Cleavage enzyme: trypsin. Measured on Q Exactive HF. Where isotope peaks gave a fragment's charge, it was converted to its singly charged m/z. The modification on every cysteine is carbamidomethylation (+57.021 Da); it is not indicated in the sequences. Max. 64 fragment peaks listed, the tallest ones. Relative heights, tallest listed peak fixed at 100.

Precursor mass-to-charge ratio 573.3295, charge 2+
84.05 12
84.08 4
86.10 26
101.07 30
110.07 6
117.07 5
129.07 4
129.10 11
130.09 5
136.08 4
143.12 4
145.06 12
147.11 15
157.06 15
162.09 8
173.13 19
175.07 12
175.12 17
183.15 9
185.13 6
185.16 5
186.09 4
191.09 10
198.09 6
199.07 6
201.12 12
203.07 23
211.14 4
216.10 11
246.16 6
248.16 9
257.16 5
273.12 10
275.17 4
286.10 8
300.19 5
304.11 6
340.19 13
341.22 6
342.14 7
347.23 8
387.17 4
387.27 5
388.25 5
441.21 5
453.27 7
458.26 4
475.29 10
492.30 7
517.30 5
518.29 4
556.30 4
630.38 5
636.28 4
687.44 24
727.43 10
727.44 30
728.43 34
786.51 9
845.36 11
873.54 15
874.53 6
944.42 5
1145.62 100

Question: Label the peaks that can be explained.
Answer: imm. Q at 101.07, imm. L/I at 86.10, y6 at 687.44, y8 at 873.54, y1 at 147.11, b2 at 145.06, imm. Q-NH3 at 84.05, y1-H2O at 129.10, y4 at 475.29, b3 at 273.12, y7 at 786.51, y2 at 248.16, y3 at 347.23, b4-H2O at 342.14, y9-H2O^2+ at 492.30, internal LVQ at 341.22, y1-NH3 at 130.09, a2 at 117.07, internal SVL at 300.19, b5-H2O at 441.21, imm. K-NH3 at 84.08, y4-NH3 at 458.26

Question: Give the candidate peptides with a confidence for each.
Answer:
#1 SGQSVLVQVTK [0.99]

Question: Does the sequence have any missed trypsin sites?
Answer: No, none.

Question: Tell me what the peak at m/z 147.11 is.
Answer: The peak at m/z 147.11 belongs to y1, i.e. the last residue (K), charge 1+.